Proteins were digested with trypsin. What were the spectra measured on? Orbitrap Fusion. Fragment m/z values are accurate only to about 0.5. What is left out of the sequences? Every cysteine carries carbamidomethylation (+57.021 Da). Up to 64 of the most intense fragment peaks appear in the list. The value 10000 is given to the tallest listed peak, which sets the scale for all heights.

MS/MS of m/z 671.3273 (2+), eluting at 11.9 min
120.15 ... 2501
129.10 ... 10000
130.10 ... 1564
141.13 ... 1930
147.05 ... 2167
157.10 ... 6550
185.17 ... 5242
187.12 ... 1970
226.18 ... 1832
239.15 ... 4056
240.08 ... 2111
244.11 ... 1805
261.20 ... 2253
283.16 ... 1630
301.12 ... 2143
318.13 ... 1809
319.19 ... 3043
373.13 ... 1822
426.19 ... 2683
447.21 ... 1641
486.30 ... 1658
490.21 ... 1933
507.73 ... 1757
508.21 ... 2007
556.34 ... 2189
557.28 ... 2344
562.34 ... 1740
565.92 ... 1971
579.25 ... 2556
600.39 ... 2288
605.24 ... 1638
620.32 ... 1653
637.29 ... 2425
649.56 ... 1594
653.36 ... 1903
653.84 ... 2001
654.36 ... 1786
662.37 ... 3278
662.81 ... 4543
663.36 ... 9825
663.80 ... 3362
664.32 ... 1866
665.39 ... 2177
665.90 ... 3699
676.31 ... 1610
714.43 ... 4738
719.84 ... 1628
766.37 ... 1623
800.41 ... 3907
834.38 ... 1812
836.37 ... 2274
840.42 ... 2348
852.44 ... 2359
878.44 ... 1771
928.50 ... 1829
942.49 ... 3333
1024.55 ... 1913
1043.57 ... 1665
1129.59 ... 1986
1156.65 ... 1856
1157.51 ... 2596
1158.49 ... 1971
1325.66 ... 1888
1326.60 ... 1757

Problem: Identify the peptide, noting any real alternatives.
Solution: ALNDKYFGNKGD
Probability: 99%
Alternatives: -

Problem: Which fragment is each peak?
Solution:
* 157.10 = a2
* 185.17 = b2
* 662.81 = precursor-H2O^2+
* 800.41 = y7
* 319.19 = y3
* 1157.51 = y10
* 579.25 = y10^2+
* 120.15 = imm. F
* 637.29 = y6
* 852.44 = b7
* 301.12 = y3-H2O
* 1158.49 = y10 13C
* 490.21 = y5
* 928.50 = y8
* 834.38 = b7-H2O
* 1043.57 = y9
* 620.32 = y6-NH3